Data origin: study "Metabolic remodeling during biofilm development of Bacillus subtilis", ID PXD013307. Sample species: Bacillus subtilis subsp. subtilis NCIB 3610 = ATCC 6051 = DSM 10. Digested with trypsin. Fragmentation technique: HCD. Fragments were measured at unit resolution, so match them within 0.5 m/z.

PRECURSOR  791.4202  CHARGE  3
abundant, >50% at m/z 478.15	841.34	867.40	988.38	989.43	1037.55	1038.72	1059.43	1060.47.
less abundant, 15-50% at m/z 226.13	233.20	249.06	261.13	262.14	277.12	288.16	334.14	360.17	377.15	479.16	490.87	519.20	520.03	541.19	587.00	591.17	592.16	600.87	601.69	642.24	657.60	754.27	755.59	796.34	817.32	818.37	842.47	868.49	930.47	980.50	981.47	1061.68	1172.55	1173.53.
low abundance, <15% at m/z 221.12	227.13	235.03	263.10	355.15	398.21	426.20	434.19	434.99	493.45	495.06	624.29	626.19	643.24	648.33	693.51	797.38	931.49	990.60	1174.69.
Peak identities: 355.15 (b3); 377.15 (y3); 398.21 (a4); 426.20 (b4); 434.19 (b9++); 478.15 (y4); 479.16 (y4 isotope); 490.87 (b10++); 519.20 (b11++); 541.19 (b5); 591.17 (y5); 592.16 (y5 isotope); 600.87 (b12++); 624.29 (b6-H2O); 642.24 (b6); 643.24 (b6 isotope); 648.33 (b13-H2O++); 657.60 (b13++); 754.27 (y6); 796.34 (b8); 797.38 (b8 isotope); 817.32 (y15++); 841.34 (y7); 842.47 (y7 isotope); 867.40 (b9); 868.49 (b9 isotope); 980.50 (b10); 981.47 (b10 isotope); 988.38 (y8); 989.43 (y8 isotope); 1037.55 (b11); 1059.43 (y9); 1172.55 (y10)
ID: KIIADTPGAIGYLAFSYLTDDK (prob. 0.99)
Modified residues: none; Calculated mass: 2371.2311 Da; Mass error: +3.2 ppm; Matched intensity: 61%; Cleavages seen: 17 of 21; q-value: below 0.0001; Taxon: Bacillus subtilis; Observed mass: 2371.239 Da